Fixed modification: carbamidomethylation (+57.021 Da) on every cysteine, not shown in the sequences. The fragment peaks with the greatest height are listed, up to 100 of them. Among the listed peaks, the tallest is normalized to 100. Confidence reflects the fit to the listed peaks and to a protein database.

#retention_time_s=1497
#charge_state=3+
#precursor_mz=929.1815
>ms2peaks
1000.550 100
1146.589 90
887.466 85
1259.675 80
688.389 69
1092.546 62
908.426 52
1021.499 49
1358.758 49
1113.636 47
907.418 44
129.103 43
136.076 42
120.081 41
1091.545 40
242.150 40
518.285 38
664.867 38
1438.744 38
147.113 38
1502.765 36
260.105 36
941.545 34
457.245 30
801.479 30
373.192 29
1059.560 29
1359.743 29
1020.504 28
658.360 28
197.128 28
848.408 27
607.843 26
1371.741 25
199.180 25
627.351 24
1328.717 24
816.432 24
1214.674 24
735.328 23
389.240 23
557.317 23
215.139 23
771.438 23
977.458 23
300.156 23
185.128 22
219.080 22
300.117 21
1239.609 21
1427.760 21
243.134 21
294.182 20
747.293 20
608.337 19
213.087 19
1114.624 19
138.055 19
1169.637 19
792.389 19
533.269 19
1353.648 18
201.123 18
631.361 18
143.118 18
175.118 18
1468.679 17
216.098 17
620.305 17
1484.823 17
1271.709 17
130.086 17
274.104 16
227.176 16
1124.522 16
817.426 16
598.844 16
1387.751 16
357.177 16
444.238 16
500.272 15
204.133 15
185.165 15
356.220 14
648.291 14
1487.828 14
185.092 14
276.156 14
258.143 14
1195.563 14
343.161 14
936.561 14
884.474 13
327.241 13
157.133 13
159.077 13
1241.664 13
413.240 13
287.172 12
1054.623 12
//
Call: KAM[Oxidation]LQDIAILTGGVVISEEIGLELEK
Confidence: 0.99
Other candidates: none
Modifications: oxidation on M3 | Molecular formula: C123H213N29O41S | Mass error: +1.2 ppm | Share of listed intensity explained: 43% | Bond coverage: 18 of 25 | Source protein: Chaperonin GroEL 1 (groEL1, Q9KNR7) | Observed mass: 2784.523 Da | Residues the ladder does not order: K1-I7
Marked peaks: 1000.550 -> b9; 1146.589 -> y10; 887.466 -> b8; 1259.675 -> y11; 688.389 -> y6; 1358.758 -> y12; 1113.636 -> b10; 129.103 -> y1-H2O; 518.285 -> y4; 664.867 -> b13 2+; 147.113 -> y1; 457.245 -> y8-NH3 2+; 801.479 -> y7; 1059.560 -> y9; 607.843 -> b11 2+; 627.351 -> b12-H2O 2+; 1328.717 -> b13; 816.432 -> b7; 1214.674 -> b11; 389.240 -> y3; 557.317 -> b10 2+; 300.156 -> int. DIA; 631.361 -> y5; 216.098 -> int. TGG; 1271.709 -> b12; 130.086 -> y1-NH3; 598.844 -> b11-H2O 2+; 357.177 -> int. LQD; 444.238 -> b8 2+; 500.272 -> y4-H2O; 356.220 -> int. LEL; 276.156 -> y2; 258.143 -> y2-H2O; 1241.664 -> y11-H2O; 413.240 -> int. DIAI

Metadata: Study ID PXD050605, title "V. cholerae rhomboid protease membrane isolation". The origin of the sample is Vibrio cholerae O1 biovar El Tor str. N16961. Proteins were proteolysed with trypsin. Acquisition was done on Orbitrap Fusion Lumos.